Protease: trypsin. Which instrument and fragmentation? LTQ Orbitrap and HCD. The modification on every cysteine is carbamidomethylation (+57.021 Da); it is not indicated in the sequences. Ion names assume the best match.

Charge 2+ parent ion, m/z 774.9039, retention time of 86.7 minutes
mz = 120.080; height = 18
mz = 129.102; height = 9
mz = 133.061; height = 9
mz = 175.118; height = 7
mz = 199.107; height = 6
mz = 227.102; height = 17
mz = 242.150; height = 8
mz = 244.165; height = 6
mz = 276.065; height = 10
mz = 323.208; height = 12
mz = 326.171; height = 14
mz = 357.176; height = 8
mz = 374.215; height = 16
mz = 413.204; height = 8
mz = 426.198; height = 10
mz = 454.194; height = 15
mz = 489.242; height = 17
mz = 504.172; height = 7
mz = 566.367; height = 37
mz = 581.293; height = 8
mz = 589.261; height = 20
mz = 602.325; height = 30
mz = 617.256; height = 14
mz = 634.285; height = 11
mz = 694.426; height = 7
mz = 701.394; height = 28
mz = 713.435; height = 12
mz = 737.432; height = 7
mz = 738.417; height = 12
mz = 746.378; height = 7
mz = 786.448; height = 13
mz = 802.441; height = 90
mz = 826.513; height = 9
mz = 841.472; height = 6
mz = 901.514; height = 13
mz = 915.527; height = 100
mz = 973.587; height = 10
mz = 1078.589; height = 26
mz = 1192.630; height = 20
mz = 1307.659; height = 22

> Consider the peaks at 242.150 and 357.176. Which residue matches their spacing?
Delta = 115.026; match: aspartate (D) (residue mass 115.027).

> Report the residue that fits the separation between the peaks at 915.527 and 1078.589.
The spacing of 163.062 matches tyrosine (Y), whose residue mass is 163.063.

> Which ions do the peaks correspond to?
175.12  y1
374.22  y3
489.24  y4
602.33  y5
701.39  y6
802.44  y7
915.53  y8
1078.59  y9
1192.63  y10
1307.66  y11
242.15  b3
357.18  b4
634.29  b6
454.19  b5-NH3
617.26  b6-NH3

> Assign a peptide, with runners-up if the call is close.
#1 AGIDNYLTVLDAQR | confident, 99%